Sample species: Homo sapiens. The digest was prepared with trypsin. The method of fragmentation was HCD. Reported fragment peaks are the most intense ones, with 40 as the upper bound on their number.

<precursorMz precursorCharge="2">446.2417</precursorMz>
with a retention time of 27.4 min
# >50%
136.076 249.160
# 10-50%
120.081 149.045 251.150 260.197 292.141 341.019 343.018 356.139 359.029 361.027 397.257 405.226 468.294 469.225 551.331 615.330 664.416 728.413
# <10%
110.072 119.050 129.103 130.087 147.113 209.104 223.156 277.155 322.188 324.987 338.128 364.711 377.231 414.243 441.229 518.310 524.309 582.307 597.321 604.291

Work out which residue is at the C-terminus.
K, that is, lysine.

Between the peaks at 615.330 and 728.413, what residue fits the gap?
The gap equals 113.083 and corresponds to leucine or isoleucine (L/I), which has a residue mass of 113.084.

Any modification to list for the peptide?
Yes, as follows: oxidation on M3.

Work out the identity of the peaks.
147.11 y(1)
260.20 y(2)
397.26 y(3)
468.29 y(4)
615.33 y(5)
728.41 y(6)
364.71 y(6)²⁺
277.16 b(2)
129.10 y(1)-H2O
130.09 y(1)-NH3
551.33 y(5)-CH4SO
664.42 y(6)-CH4SO
249.16 a(2)
414.24 precursor-CH4SO²⁺
209.10 internal-AH
223.16 internal-HL-CO
251.15 internal-HL
322.19 internal-AHL
356.14 internal-M(+15.99)AH
469.23 internal-LM(+15.99)AH
110.07 H immonium
136.08 Y immonium

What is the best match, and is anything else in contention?
YLM(+15.99)AHLK, 99%